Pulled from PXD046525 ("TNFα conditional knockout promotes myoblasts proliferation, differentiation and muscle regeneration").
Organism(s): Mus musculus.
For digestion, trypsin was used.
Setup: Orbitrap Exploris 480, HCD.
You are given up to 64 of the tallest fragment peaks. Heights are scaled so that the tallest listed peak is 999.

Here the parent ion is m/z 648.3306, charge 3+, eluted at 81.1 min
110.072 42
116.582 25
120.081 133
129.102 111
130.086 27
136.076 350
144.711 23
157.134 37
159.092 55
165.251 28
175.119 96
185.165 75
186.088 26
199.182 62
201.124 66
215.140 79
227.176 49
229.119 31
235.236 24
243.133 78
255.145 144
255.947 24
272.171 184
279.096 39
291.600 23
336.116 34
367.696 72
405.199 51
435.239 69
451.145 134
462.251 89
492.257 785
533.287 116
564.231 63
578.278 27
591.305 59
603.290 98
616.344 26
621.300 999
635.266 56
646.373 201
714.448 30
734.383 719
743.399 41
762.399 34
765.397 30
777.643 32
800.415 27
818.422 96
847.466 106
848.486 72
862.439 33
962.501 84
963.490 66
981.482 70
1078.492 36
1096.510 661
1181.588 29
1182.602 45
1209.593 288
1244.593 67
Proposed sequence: KFWALN[Deamidated]GYDILEGYPR
Conf.: fairly confident
Modified residues: deamidation on N6
Molecular formula: C93H131N21O25
Calculated monoisotopic mass: 1941.9625 Da
Intensity explained: 83%
Backbone bonds with an ion: 12 of 15
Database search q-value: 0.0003
Protein: Collagenase 3 (Mmp13, P33435)
Protein's organism: Mus musculus
Measured neutral mass: 1941.970 Da
Fragment matches: 120.08 [immonium F] | 136.08 [immonium Y] | 159.09 [immonium W] | 175.12 [y1] | 199.18 [internal IL-28] | 201.12 [internal LN[Deamidated]-28] | 215.14 [internal LE-28] | 227.18 [internal IL] | 229.12 [internal LN[Deamidated]] | 243.13 [internal LE] | 255.15 [y2-17] | 272.17 [y2] | 279.10 [internal YD] | 367.70 [y6^2+] | 435.24 [y3] | 451.15 [internal N[Deamidated]GYD] | 462.25 [b3] | 492.26 [y4] | 533.29 [b4] | 603.29 [y5-18] | 621.30 [y5] | 646.37 [b5] | 734.38 [y6] | 800.42 [b7-18] | 818.42 [b7] | 847.47 [y7] | 962.50 [y8] | 981.48 [b8] | 1078.49 [b9-18] | 1096.51 [b9] | 1209.59 [b10]